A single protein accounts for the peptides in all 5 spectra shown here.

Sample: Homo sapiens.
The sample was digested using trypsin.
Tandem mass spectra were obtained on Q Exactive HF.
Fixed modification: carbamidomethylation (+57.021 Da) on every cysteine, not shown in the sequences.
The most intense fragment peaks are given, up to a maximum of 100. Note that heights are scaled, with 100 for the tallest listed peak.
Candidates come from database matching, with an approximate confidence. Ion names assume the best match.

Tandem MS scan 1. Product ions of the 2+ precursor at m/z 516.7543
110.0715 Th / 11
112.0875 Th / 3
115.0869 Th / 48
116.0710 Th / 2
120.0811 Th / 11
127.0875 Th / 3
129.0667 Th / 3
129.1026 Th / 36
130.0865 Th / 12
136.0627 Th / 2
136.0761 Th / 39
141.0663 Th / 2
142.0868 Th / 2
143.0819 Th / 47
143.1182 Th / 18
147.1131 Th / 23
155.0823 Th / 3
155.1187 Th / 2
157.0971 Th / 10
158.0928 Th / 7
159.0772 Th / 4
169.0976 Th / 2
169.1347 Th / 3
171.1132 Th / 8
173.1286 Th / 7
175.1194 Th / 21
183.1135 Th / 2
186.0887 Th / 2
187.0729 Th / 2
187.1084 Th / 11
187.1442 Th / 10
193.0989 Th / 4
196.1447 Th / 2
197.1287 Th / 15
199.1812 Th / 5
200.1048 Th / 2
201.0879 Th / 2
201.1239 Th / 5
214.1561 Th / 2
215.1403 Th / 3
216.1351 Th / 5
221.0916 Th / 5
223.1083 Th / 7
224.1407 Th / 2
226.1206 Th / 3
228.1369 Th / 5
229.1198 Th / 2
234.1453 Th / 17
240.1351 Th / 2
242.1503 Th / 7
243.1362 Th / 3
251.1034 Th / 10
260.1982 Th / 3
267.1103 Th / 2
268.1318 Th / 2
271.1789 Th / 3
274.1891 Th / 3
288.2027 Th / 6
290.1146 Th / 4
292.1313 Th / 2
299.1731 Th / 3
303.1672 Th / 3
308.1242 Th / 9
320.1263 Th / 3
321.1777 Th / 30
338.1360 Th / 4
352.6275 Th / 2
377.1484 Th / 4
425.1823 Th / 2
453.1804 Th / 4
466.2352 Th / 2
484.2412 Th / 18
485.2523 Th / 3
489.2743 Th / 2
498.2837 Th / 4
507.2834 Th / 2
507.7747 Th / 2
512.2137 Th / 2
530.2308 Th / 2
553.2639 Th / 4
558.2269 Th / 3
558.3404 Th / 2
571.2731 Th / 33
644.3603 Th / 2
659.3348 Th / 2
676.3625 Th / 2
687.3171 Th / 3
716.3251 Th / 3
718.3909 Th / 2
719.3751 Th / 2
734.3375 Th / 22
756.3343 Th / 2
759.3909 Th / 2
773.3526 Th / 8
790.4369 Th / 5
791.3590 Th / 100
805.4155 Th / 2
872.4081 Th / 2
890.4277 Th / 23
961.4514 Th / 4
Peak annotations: y1 at 147.1131, y2 at 234.1453, y3 at 321.1777, y4 at 484.2412, y5 at 571.2731, y6 at 734.3375, y7 at 791.3590, y8 at 890.4277, b2 at 143.0819, b3 at 242.1503, b4 at 299.1731, y1-H2O at 129.1026, y1-NH3 at 130.0865, y2-H2O at 216.1351, y3-H2O at 303.1672, y4-H2O at 466.2352, y5-H2O at 553.2639, y6-H2O at 716.3251, y7-H2O at 773.3526, b3-H2O at 224.1407, a2 at 115.0869, a3 at 214.1561, a4 at 271.1789, int AV-CO at 143.1182, int VG at 157.0971, int AV at 171.1132, int GY-CO at 193.0989, int GY at 221.0916, int YS-CO at 223.1083, int AVG at 228.1369, int YS at 251.1034, int GYS-H2O at 290.1146, int GYS at 308.1242, int SYS-H2O at 320.1263, int SYS at 338.1360, Imm-Y at 136.0761
Best candidate: AAVGYSYSSK, secure

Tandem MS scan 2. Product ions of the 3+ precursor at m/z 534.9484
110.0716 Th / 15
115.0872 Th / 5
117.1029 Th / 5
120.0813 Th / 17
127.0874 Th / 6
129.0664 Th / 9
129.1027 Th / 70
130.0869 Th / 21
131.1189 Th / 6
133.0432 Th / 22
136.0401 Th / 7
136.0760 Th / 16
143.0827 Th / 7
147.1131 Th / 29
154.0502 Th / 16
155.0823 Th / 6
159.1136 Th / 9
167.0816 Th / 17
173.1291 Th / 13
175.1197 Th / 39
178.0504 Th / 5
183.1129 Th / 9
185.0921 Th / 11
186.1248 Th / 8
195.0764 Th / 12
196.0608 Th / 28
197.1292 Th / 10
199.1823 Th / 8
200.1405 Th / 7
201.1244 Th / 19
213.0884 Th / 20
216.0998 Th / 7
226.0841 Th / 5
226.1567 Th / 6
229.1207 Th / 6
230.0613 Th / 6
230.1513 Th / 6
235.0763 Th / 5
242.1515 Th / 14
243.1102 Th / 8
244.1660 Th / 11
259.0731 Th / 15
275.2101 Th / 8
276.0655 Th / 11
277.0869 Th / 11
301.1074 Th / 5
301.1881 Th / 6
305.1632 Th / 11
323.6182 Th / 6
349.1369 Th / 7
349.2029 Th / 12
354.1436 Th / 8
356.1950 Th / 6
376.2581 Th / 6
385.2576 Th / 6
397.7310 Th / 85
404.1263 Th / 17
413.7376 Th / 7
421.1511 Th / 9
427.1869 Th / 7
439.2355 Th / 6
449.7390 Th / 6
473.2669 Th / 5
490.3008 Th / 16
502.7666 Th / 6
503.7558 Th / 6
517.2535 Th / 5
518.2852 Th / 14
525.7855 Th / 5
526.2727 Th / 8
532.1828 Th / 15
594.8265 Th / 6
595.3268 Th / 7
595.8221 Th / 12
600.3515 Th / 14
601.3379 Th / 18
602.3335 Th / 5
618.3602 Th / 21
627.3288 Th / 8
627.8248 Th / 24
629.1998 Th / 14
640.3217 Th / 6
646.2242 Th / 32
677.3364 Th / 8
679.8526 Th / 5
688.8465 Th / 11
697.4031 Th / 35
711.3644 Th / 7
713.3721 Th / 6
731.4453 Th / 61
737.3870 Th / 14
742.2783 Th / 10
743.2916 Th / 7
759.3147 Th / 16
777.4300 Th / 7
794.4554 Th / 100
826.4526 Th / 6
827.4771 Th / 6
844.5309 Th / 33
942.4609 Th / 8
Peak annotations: y1 at 147.1131, y2 at 275.2101, y3 at 376.2581, y4 at 490.3008, y5 at 618.3602, y6 at 731.4453, y7 at 844.5309, b2 at 276.0655, b3 at 404.1263, b4 at 532.1828, b5 at 646.2242, b6 at 759.3147, y1-H2O at 129.1027, y1-NH3 at 130.0869, y4-NH3 at 473.2669, y5-NH3 at 601.3379, b5-NH3 at 629.1998, b6-NH3 at 742.2783, a1 at 133.0432, int QNI at 356.1950
Best candidate: CDQQNIIIQNTKK, secure

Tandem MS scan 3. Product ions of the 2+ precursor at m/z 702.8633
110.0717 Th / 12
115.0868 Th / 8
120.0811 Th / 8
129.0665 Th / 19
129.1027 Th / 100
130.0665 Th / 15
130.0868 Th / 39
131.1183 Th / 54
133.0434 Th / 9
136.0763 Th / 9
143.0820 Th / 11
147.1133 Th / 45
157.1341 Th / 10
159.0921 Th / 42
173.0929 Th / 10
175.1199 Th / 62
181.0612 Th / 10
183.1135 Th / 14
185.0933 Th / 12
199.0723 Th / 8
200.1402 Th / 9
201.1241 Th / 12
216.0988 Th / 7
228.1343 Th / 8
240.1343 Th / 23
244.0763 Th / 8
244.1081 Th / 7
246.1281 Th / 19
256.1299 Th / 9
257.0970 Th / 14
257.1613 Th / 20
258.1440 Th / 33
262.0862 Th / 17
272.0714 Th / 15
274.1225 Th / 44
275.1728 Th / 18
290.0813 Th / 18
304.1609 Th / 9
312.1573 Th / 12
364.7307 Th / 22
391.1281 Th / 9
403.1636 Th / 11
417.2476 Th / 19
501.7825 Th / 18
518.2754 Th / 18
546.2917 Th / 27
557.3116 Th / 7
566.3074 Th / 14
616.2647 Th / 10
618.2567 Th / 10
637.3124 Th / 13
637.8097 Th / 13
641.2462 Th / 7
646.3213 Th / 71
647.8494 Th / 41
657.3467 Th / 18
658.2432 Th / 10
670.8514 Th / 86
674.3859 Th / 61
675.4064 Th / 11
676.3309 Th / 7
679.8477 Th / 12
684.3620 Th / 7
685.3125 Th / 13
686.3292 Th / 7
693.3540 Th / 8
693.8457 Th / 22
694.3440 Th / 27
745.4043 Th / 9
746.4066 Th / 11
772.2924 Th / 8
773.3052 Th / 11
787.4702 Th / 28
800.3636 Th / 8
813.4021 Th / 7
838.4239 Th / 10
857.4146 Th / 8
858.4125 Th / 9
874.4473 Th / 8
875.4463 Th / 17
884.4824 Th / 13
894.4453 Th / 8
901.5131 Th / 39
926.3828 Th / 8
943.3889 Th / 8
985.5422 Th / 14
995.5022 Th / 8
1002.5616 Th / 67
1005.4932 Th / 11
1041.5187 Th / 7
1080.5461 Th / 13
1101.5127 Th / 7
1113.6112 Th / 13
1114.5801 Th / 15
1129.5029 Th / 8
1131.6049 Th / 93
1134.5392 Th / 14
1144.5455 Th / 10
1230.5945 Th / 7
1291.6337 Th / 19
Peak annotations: y1 at 175.1199, y2 at 304.1609, y3 at 417.2476, y4 at 546.2917, y5 at 674.3859, y6 at 787.4702, y7 at 901.5131, y8 at 1002.5616, y8++ at 501.7825, y9 at 1131.6049, y9++ at 566.3074, y10 at 1291.6337, y10++ at 646.3213, b2 at 274.1225, b3 at 403.1636, b5 at 618.2567, y7-NH3 at 884.4824, y8-NH3 at 985.5422, y9-NH3 at 1114.5801, y10-H2O++ at 637.3124, y10-NH3++ at 637.8097, a2 at 246.1281, precursor-NH3++ at 694.3440, int CET at 391.1281, Imm-C(cam) at 133.0434
Best candidate: LCETNIKELER, secure

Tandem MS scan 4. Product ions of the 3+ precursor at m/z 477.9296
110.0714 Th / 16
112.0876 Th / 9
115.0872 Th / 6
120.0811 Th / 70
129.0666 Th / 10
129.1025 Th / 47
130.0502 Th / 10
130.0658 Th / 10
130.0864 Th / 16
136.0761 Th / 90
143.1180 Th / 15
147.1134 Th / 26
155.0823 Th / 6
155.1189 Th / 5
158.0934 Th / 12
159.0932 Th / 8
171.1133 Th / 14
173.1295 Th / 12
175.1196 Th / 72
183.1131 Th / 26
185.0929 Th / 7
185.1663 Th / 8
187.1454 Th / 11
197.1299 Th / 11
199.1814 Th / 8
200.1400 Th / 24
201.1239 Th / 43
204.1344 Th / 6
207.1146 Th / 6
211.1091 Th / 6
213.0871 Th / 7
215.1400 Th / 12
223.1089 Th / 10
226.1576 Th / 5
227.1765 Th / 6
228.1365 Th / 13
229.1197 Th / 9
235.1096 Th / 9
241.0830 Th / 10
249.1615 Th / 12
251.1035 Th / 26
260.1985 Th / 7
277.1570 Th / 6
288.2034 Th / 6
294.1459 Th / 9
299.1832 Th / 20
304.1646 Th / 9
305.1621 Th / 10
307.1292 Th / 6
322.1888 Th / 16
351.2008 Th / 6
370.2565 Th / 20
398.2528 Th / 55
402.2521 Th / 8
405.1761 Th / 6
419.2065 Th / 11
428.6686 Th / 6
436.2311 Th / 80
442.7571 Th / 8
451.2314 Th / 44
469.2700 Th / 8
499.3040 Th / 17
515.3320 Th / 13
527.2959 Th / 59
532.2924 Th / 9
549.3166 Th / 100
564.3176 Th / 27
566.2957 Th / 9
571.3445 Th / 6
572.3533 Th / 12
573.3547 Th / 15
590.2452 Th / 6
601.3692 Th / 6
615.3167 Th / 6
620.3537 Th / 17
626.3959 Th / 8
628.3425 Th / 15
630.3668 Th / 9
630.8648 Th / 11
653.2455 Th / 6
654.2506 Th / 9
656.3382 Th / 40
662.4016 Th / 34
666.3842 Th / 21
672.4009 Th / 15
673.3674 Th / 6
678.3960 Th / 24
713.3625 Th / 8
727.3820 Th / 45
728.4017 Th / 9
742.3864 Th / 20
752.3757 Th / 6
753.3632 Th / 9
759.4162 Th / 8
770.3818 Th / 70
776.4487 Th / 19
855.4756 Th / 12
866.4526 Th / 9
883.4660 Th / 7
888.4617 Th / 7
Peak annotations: y1 at 175.1196, y2 at 322.1888, y3 at 436.2311, y4 at 549.3166, y5 at 662.4016, y6 at 776.4487, b3 at 299.1832, b4 at 398.2528, b5 at 527.2959, b6 at 656.3382, b7 at 770.3818, b8 at 883.4660, y1-NH3 at 158.0934, y2-NH3 at 305.1621, y3-NH3 at 419.2065, y4-NH3 at 532.2924, y6-NH3 at 759.4162, y7-NH3 at 888.4617, b7-H2O at 752.3757, a4 at 370.2565, a5 at 499.3040, a6 at 628.3425, a7 at 742.3864, a8 at 855.4756, int AV-CO at 143.1180, int AV at 171.1133, int LL-CO at 199.1814, int NL-CO at 200.1400, int VE-CO at 201.1239, int VE-H2O at 211.1091, int LL at 227.1765, int NL at 228.1365, int VE at 229.1197, Imm-R-NH3 at 112.0876, Imm-F at 120.0811
Best candidate: RAAVEENLLNFR, secure

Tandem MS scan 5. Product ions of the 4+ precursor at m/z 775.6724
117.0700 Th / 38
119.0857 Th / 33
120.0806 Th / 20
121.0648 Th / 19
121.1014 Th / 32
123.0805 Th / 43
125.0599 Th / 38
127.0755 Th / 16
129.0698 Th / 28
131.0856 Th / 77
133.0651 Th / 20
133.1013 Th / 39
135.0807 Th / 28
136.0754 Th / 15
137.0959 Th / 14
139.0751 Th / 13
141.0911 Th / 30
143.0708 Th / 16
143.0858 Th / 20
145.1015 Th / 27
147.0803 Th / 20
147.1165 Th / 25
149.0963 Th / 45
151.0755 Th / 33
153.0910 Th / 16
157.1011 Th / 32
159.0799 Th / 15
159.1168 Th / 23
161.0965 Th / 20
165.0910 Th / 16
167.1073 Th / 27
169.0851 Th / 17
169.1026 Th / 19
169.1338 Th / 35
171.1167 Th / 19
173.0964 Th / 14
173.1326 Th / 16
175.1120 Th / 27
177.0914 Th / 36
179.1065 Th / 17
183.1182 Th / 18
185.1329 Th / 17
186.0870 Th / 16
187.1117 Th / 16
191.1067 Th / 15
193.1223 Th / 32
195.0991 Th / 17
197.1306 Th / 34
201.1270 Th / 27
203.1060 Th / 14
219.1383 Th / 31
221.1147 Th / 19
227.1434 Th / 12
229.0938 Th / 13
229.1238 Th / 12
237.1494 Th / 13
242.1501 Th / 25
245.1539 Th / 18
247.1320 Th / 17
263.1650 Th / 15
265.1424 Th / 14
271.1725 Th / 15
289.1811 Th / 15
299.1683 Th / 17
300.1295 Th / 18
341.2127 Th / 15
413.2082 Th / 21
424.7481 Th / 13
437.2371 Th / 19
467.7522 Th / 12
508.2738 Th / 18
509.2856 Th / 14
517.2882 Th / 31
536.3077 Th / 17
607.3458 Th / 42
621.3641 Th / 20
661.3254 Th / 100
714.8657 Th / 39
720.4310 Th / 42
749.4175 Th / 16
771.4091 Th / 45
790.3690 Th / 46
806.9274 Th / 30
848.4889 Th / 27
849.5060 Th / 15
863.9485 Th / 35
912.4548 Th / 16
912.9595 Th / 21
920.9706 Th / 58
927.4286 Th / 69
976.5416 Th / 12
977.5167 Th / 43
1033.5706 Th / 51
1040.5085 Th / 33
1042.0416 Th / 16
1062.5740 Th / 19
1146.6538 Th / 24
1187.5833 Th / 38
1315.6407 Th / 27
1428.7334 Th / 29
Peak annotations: y6 at 661.3254, y7 at 790.3690, y8 at 927.4286, y9 at 1040.5085, y10 at 1187.5833, y11 at 1315.6407, y12 at 1428.7334, y12++ at 714.8657, y13++ at 771.4091, y14++ at 806.9274, y15++ at 863.9485, y16++ at 920.9706, y17++ at 977.5167, y19++ at 1062.5740, b2 at 197.1306, b5 at 536.3077, b6 at 607.3458, b7 at 720.4310, b8 at 848.4889, b9 at 976.5416, b10 at 1033.5706, b11 at 1146.6538, y16-NH3++ at 912.4548, a2 at 169.1338, int NNA at 300.1295, int PPEI at 437.2371, int PPEIA at 508.2738, int PPEIAL at 621.3641, Imm-F at 120.0806, y16-NH3++ 13C at 912.9595
Best candidate: VPPEIALQQGLLNNAILQFLHEPSSNTR, secure

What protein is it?
Isoform 3 of Dystonin (DST, Q03001-3).